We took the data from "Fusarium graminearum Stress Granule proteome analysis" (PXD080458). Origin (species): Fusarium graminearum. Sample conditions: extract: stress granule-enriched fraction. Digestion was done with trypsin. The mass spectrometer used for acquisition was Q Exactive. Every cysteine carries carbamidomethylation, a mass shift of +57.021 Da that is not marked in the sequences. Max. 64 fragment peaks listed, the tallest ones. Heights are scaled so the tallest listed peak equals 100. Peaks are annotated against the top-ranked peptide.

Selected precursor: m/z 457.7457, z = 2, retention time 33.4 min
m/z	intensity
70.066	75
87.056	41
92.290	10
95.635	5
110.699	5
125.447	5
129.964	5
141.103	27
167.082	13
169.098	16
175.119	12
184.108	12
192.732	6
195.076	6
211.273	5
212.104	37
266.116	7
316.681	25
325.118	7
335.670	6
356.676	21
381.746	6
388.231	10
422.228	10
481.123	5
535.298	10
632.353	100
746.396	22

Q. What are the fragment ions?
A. 632.353 y5+, 70.066 imm P, 87.056 imm N, 212.104 PN internal, 141.103 a2+, 316.681 y5++, 746.396 y6+, 169.098 b2+, 175.119 y1+, 184.108 PN-CO internal, 535.298 y4+, 422.228 y7++, 388.231 y3+, 266.116 b3-NH3+

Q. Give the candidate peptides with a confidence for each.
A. APNPFNVR
Estimated confidence: firm

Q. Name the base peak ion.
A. The peak at m/z 632.353 is y5+: the last 5 residues (PFNVR), charge 1+.

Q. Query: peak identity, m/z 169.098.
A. For m/z 169.098, the assignment is b2+: the first 2 residues (AP), charge 1+.

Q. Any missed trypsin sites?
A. Zero missed sites.